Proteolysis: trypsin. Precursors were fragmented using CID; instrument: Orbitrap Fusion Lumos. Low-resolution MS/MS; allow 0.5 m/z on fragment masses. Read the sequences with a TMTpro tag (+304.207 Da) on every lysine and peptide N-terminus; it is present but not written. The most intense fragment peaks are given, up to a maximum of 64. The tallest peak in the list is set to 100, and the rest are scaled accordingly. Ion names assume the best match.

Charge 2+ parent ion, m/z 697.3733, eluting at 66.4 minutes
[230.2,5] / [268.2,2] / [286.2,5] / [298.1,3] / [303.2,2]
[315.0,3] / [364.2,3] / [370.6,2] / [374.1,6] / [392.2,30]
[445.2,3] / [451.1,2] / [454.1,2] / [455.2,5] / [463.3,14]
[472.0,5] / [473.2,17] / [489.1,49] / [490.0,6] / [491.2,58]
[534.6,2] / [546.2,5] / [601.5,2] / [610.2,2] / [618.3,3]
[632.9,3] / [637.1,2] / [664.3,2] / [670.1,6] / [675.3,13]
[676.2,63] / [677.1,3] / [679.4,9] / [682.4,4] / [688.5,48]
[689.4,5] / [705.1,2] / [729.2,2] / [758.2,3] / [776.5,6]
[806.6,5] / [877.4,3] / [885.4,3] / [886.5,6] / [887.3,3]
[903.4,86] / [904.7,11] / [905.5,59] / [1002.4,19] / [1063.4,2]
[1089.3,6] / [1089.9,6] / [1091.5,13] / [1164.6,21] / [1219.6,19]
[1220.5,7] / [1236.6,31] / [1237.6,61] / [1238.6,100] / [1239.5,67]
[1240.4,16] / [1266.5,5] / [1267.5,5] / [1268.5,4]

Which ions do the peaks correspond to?
303.2 y2 | 489.1 y3 | 618.3 y4 | 903.4 y7 | 1002.4 y8 | 392.2 b1 | 491.2 b2 | 776.5 b5 | 905.5 b6 | 1091.5 b7 | 1219.6 b8 | 885.4 y7-H2O | 473.2 b2-H2O | 364.2 a1 | 463.3 a2 | 877.4 a6 | 688.5 parent-H2O²⁺ | 490.0 y3+i | 1220.5 b8+i

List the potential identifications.
SVPTSEWQR, 99%

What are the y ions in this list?
y2, y3, y4, y7 and y8.

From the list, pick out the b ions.
b1, b2, b5, b6, b7 and b8.

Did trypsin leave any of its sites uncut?
There are none.

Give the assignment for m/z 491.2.
mz=491.2; ion=b2; description=the first 2 residues (SV), charge 1+